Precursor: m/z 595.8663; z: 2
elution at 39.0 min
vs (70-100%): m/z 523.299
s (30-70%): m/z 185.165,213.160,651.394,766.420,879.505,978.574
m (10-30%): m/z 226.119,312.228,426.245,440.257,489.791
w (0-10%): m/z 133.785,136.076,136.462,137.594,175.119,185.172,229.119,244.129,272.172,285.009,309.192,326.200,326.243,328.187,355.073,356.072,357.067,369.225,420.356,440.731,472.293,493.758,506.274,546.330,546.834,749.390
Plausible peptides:
- VLVLDKPGPPR [99%]
Elemental formula: C55H95N15O14
Error: -0.2 ppm
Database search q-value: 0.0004
Protein: Titin (Ttn, A2ASS6)
Location: 19093-19103
Residues whose order the peaks leave open: none
Matched peaks: 523.30 = y5, 651.39 = y6, 185.17 = a2, 213.16 = b2, 879.51 = y8, 978.57 = y9, 766.42 = y7, 312.23 = b3, 489.79 = y9++, 426.25 = y4, 440.26 = y8++, 326.20 = y6++, 244.13 = DK internal, 546.83 = y10++ isotope, 175.12 = y1, 506.27 = y5-NH3, 546.33 = y10++, 328.19 = VLD internal, 369.23 = y3, 749.39 = y7-NH3, 326.24 = LVL internal, 272.17 = y2, 229.12 = LD internal

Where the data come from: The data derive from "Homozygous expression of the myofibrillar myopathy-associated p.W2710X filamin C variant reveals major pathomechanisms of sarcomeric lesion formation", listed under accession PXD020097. Taxon: Mus musculus. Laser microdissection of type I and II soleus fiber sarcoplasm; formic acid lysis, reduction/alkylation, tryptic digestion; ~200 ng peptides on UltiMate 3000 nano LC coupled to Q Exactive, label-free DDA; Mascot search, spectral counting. Recorded for this sample: material: soleus muscle fiber sarcoplasm, laser-microdissected; extract: tryptic digest. The digest was prepared with trypsin. Spectrometer: Q Exactive.